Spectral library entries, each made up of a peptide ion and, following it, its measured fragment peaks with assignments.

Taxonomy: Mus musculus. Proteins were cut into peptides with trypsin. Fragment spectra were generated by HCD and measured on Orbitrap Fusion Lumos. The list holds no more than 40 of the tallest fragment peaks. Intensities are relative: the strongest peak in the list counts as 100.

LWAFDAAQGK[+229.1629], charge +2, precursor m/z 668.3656
```
1181.592 | 83;
1180.592 | 41;
1178.583 | 65;
1177.584 | 36;
1106.548 | 24;
1048.515 | 20;
1036.562 | 58 "y8";
965.524 | 48 "y7";
946.517 | 25;
837.420 | 73;
836.417 | 45;
833.434 | 17;
818.457 | 69 "y6";
809.425 | 25;
808.422 | 18;
718.407 | 95;
717.404 | 65;
703.430 | 70 "y5";
689.349 | 61;
632.393 | 71 "y4";
618.312 | 81;
561.356 | 72 "y3";
544.330 | 24 "y3-NH3";
499.299 | 17;
482.272 | 32;
433.297 | 100 "y2";
390.201 | 35;
376.276 | 28 "y1";
371.208 | 18 "b3";
362.206 | 22;
334.140 | 29 "int AFD";
300.171 | 62 "b2";
272.176 | 49 "a2";
230.170 | 64 "cleaved tag";
212.103 | 26;
187.087 | 21;
175.119 | 40;
159.092 | 21 "immonium W";
141.102 | 54;
120.081 | 30 "immonium F"
```
Chance of being right: 0.99

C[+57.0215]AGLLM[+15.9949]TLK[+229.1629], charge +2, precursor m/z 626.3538
```
1020.633 | 3 "y7";
956.634 | 13 "y7-CH4SO";
899.613 | 6 "y6-CH4SO";
850.527 | 10 "y5";
786.529 | 54 "y5-CH4SO";
768.518 | 3;
737.443 | 18 "y4";
719.433 | 3 "y4-H2O";
716.451 | 5;
673.445 | 70 "y4-CH4SO";
655.435 | 6;
646.422 | 9;
600.393 | 2;
598.376 | 3;
590.408 | 60 "y3";
572.397 | 8 "y3-H2O";
489.360 | 38 "y2";
487.270 | 2;
402.181 | 12 "b4";
385.154 | 3;
376.276 | 52 "y1";
374.186 | 19 "a4";
360.220 | 3 "y4-H2O++";
357.160 | 6;
289.097 | 100 "b3";
284.197 | 3 "int GLL";
272.070 | 5;
271.086 | 3 "b3-H2O";
244.075 | 4;
242.150 | 5 "int AGL";
232.075 | 30 "b2";
230.170 | 16 "cleaved tag";
204.080 | 22 "a2";
197.129 | 2;
187.054 | 3;
180.102 | 7;
178.202 | 4;
143.118 | 3;
141.066 | 3;
133.043 | 7 "a1"
```
Chance of being right: 0.99

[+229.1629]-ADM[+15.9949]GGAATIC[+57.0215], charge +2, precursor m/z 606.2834
```
941.525 | 5;
920.435 | 27 "b8";
902.424 | 54 "b8-H2O";
892.439 | 8 "a8";
876.408 | 12;
856.436 | 31 "b8-CH4SO";
838.426 | 56;
828.442 | 16;
819.387 | 47 "b7";
812.410 | 13;
791.392 | 10 "a7";
755.389 | 42 "b7-CH4SO";
748.350 | 82 "b6";
727.394 | 8;
720.355 | 22 "a6";
684.352 | 46 "b6-CH4SO";
677.313 | 68 "b5";
656.357 | 21;
620.292 | 7 "b4";
613.315 | 24 "b5-CH4SO";
597.327 | 8;
563.270 | 8 "b3";
556.294 | 8 "b4-CH4SO";
416.235 | 29 "b2";
388.240 | 8 "a2";
376.276 | 7;
374.679 | 5;
339.160 | 33;
310.650 | 35;
301.208 | 7 "b1";
292.133 | 19 "y2";
282.139 | 19;
240.171 | 5;
230.170 | 11 "cleaved tag";
226.119 | 7;
187.144 | 10;
179.049 | 100 "y1";
162.022 | 22;
155.082 | 7;
133.043 | 17 "immonium C(cam)"
```
Chance of being right: 0.99